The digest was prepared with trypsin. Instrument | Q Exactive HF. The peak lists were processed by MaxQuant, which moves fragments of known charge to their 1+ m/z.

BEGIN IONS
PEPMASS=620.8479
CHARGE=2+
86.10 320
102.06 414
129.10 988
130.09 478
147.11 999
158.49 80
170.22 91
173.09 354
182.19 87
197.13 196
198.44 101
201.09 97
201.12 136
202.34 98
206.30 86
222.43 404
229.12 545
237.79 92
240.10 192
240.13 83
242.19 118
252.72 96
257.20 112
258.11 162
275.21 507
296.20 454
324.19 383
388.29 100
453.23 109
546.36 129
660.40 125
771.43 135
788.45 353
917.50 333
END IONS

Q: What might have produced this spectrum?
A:
1) (-17.03)-QLVEQNSALKK	firm, 99%

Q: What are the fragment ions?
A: 147.11 (y1), 275.21 (y2), 388.29 (y3), 546.36 (y5), 660.40 (y6), 788.45 (y7), 917.50 (y8), 324.19 (b3), 453.23 (b4), 129.10 (y1-H2O), 130.09 (y1-NH3), 257.20 (y2-H2O), 771.43 (y7-NH3), 197.13 (a2), 296.20 (a3), 201.12 (internal VE-CO), 229.12 (internal VE), 240.10 (internal EQ-H2O), 242.19 (internal LK), 258.11 (internal EQ), 86.10 (L/I immonium), 102.06 (E immonium)

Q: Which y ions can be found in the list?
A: y1, y2, y3, y5, y6, y7 and y8.